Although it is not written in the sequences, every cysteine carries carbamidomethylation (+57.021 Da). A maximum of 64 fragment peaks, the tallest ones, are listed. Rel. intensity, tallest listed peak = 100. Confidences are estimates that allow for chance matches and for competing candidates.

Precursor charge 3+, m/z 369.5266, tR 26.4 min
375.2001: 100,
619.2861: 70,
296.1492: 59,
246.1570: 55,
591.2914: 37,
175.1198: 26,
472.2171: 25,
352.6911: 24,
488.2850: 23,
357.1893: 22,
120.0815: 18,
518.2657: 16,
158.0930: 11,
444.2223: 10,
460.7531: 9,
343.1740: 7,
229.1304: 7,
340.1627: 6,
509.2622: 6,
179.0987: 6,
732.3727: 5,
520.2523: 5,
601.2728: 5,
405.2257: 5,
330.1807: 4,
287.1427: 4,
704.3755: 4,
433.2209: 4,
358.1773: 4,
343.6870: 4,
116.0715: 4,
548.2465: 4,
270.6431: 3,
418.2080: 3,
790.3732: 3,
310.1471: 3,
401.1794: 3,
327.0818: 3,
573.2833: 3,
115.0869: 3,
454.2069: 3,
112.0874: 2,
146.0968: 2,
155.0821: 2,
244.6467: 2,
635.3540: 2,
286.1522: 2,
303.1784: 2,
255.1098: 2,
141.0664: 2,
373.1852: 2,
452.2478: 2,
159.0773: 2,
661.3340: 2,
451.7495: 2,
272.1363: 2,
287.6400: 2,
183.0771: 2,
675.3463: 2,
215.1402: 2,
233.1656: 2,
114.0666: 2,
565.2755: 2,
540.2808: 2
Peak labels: y1 = 175.12; y2 = 246.16; y3 = 375.20; y4 = 488.29; y4^2+ = 244.65; y5 = 635.35; y7^2+ = 460.75; y8^2+ = 518.27; b3 = 343.17; b4 = 472.22; b5 = 619.29; b5^2+ = 310.15; b6 = 732.37; y1-17 = 158.09; y2-17 = 229.13; y3-18 = 357.19; y3-17 = 358.18; y3-18^2+ = 179.10; y7-18^2+ = 451.75; y8-18^2+ = 509.26; b4-18 = 454.21; b5-18 = 601.27; a2 = 159.08; a4 = 444.22; a5 = 591.29; a6 = 704.38; int DR = 272.14; int RE = 286.15; int DRE = 401.18; int REF = 433.22; int DREF = 548.25; imm. R-17 = 112.09; imm. F = 120.08; y7-18^2+ isotope = 452.25
Call: ADREFIEAR
Confidence: 99%
Modifications: none; Elemental formula: C47H75N15O16; Precursor mass error: +5.7 ppm; Bonds covered: 8 of 8; From protein: Sorting nexin-8 (SNX8, Q9Y5X2); Residues: 140-148; Order not fixed by the main ion series: none

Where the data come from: The biological material was derived from Homo sapiens. Fragmentation technique: HCD.